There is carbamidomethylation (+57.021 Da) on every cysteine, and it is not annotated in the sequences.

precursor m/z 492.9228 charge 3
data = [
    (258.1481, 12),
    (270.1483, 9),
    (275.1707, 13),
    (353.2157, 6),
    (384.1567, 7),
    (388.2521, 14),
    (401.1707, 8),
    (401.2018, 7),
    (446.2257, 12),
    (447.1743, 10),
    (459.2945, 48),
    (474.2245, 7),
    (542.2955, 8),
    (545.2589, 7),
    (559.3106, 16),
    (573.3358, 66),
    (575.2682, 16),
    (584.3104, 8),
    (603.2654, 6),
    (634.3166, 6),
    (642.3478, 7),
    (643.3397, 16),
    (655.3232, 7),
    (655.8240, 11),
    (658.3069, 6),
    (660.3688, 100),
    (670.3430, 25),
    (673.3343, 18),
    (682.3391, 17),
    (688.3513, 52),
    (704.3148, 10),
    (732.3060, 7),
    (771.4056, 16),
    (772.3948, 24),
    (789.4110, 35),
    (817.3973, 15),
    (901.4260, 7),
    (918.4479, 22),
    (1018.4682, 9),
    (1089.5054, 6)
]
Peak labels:
258.1481: y2-NH3
275.1707: y2
388.2521: y3
446.2257: internal KTSE
447.1743: internal TSEE
459.2945: y4
545.2589: b10^2
559.3106: b5
573.3358: y5
642.3478: y6-H2O
643.3397: y6-NH3
660.3688: y6
670.3430: b6-H2O
673.3343: y12-H2O^2
682.3391: y12^2
688.3513: b6
771.4056: y7-H2O
772.3948: y7-NH3
789.4110: y7
817.3973: b7
901.4260: y8-NH3
918.4479: y8
1018.4682: b9
1089.5054: b10
Interpretation: LKTSEEESNALQK (confidence 99%)
Formula: C61H105N17O25
Matched intensity: 81%
Backbone bonds with an ion: 8 of 12
Order taken from the database: K2-E5, Q12-K13

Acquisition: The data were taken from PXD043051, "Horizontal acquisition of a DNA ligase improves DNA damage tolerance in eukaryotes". In terms of species, the sample is from Adineta vaga. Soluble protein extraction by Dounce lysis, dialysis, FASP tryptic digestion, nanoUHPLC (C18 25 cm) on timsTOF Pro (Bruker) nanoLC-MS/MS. Conditions of this sample: material: whole animal soluble protein extract. Proteins were cut into peptides with trypsin. Mass spectrometer: timsTOF Pro.